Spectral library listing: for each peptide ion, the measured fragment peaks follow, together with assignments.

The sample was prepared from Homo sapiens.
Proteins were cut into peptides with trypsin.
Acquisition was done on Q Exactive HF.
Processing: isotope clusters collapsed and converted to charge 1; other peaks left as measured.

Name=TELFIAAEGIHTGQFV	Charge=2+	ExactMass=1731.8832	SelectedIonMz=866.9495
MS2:
	m/z 147.114 RelativeIntensity 438
	m/z 169.097 RelativeIntensity 500
	m/z 175.118 RelativeIntensity 687
	m/z 185.092 RelativeIntensity 611
	m/z 203.102 RelativeIntensity 2264 annotation a2
	m/z 213.086 RelativeIntensity 511 annotation b2-H2O
	m/z 231.097 RelativeIntensity 9999 annotation b2
	m/z 233.164 RelativeIntensity 2228 annotation int(LF-CO)
	m/z 239.113 RelativeIntensity 1012 annotation int(HT)
	m/z 243.135 RelativeIntensity 613 annotation int(EL)
	m/z 261.160 RelativeIntensity 2131 annotation int(LF)
	m/z 265.153 RelativeIntensity 619 annotation y2
	m/z 326.171 RelativeIntensity 889 annotation b3-H2O
	m/z 332.196 RelativeIntensity 497 annotation int(FIA)
	m/z 344.181 RelativeIntensity 6723 annotation b3
	m/z 372.191 RelativeIntensity 466 annotation int(ELF-H2O)
	m/z 390.200 RelativeIntensity 599 annotation int(ELF)
	m/z 424.192 RelativeIntensity 529 annotation int(HTGQ)
	m/z 463.257 RelativeIntensity 866 annotation a4
	m/z 491.251 RelativeIntensity 1985 annotation b4
	m/z 551.289 RelativeIntensity 494 annotation y5
	m/z 579.286 RelativeIntensity 1379
	m/z 594.302 RelativeIntensity 616
	m/z 670.326 RelativeIntensity 1191 annotation y6-H2O
	m/z 680.332 RelativeIntensity 740
	m/z 688.341 RelativeIntensity 3952 annotation y6
	m/z 700.354 RelativeIntensity 473
	m/z 737.351 RelativeIntensity 443
	m/z 858.442 RelativeIntensity 1590 annotation y8
	m/z 969.452 RelativeIntensity 467
	m/z 987.480 RelativeIntensity 724 annotation y9
	m/z 1012.480 RelativeIntensity 667
	m/z 1058.512 RelativeIntensity 2197 annotation y10
	m/z 1111.542 RelativeIntensity 513 annotation y11-H2O
	m/z 1125.551 RelativeIntensity 528
	m/z 1129.556 RelativeIntensity 2157 annotation y11
	m/z 1130.578 RelativeIntensity 1383
	m/z 1131.557 RelativeIntensity 590
	m/z 1242.658 RelativeIntensity 1174 annotation y12
	m/z 1389.708 RelativeIntensity 791 annotation y13
END
How sure: very high, 99%

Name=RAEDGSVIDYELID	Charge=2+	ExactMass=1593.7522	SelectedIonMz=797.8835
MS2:
	m/z 169.097 RelativeIntensity 528
	m/z 175.119 RelativeIntensity 630
	m/z 197.129 RelativeIntensity 357
	m/z 199.180 RelativeIntensity 1139 annotation int(LI-CO)
	m/z 201.087 RelativeIntensity 347 annotation int(AE)
	m/z 213.087 RelativeIntensity 330
	m/z 227.175 RelativeIntensity 805 annotation int(LI)
	m/z 228.134 RelativeIntensity 335
	m/z 229.119 RelativeIntensity 1021 annotation y2-H2O
	m/z 242.148 RelativeIntensity 384
	m/z 243.134 RelativeIntensity 547 annotation int(EL)
	m/z 246.155 RelativeIntensity 503
	m/z 247.129 RelativeIntensity 1235 annotation y2
	m/z 251.102 RelativeIntensity 1482 annotation int(DY-CO)
	m/z 279.097 RelativeIntensity 1371 annotation int(DY)
	m/z 293.112 RelativeIntensity 1203 annotation int(YE)
	m/z 304.453 RelativeIntensity 903
	m/z 348.118 RelativeIntensity 415
	m/z 349.166 RelativeIntensity 367 annotation b7-H2O++
	m/z 408.140 RelativeIntensity 1078 annotation int(DYE)
	m/z 414.712 RelativeIntensity 534 annotation b8++
	m/z 463.218 RelativeIntensity 351 annotation b9-H2O++
	m/z 472.219 RelativeIntensity 2522 annotation b4
	m/z 521.220 RelativeIntensity 342 annotation int(IDYE)
	m/z 560.273 RelativeIntensity 502
	m/z 598.258 RelativeIntensity 334 annotation b6-H2O
	m/z 616.264 RelativeIntensity 775 annotation b6
	m/z 687.342 RelativeIntensity 423 annotation a7
	m/z 715.337 RelativeIntensity 3564 annotation b7
	m/z 800.422 RelativeIntensity 590 annotation a8
	m/z 828.422 RelativeIntensity 3034 annotation b8
	m/z 925.439 RelativeIntensity 354 annotation b9-H2O
	m/z 938.447 RelativeIntensity 373
	m/z 943.447 RelativeIntensity 9999 annotation b9
	m/z 1106.519 RelativeIntensity 1328 annotation b10
	m/z 1138.542 RelativeIntensity 390
	m/z 1207.544 RelativeIntensity 1422
	m/z 1235.553 RelativeIntensity 9457 annotation b11
	m/z 1320.636 RelativeIntensity 1979 annotation a12
	m/z 1348.638 RelativeIntensity 3845 annotation b12
END
How sure: very high, 99%